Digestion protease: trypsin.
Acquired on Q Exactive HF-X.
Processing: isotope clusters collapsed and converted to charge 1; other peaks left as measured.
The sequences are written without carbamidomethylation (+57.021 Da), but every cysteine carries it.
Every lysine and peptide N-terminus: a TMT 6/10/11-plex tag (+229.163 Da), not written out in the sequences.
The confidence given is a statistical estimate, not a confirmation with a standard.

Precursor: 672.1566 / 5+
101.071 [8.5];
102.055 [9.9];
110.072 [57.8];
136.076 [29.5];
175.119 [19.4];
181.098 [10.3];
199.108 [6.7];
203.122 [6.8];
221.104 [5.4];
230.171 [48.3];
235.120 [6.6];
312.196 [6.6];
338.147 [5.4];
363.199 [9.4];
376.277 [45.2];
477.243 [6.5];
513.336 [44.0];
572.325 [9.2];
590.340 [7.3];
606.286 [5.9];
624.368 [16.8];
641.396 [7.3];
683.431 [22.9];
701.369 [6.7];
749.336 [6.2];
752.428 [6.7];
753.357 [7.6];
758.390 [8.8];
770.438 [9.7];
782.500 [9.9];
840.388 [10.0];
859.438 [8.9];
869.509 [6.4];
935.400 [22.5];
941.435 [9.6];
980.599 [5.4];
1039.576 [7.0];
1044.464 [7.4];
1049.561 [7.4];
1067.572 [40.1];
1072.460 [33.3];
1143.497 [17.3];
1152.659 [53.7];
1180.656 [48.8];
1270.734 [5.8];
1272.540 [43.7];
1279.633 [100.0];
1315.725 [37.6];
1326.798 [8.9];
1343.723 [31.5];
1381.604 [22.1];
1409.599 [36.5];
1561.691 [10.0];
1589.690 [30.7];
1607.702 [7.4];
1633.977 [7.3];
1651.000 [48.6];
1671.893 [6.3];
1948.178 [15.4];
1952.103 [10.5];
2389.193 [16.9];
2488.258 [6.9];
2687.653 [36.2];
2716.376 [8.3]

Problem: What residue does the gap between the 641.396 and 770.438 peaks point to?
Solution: Gap: 129.042 | Match: glutamate (E) | Residue mass: 129.043

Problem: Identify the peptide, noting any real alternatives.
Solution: ECTEGEHAEHPTVPLKDVVEQHK (near certain, 99%)

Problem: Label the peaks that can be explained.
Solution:
  101.071 Imm-Q
  102.055 Imm-E
  110.072 Imm-H
  181.098 int PT-H2O
  199.108 int PT
  230.171 intact tag
  235.120 int HP
  338.147 int EHA
  376.277 y1
  513.336 y2
  624.368 y3-NH3
  641.396 y3
  683.431 int PLKD
  749.336 b4
  752.428 y4-H2O
  770.438 y4
  782.500 int PLKDV
  869.509 y5
  935.400 b6
  1044.464 a7
  1072.460 b7
  1143.497 b8
  1272.540 b9
  1381.604 a10
  1409.599 b10
  1589.690 b12-H2O
  1607.702 b12
  1633.977 y10-NH3
  1651.000 y10
  1948.178 y13
  2389.193 b17
  2488.258 b18
  2716.376 b20

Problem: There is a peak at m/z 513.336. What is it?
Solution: The ion at m/z 513.336 is y2, corresponding to the last 2 residues (HK), charge 1+.

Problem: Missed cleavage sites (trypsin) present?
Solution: Missed cleavage count: 1; located after K16.

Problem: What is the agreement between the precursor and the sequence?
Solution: Since the calculated m/z is 672.1561, the error works out to +0.8 ppm.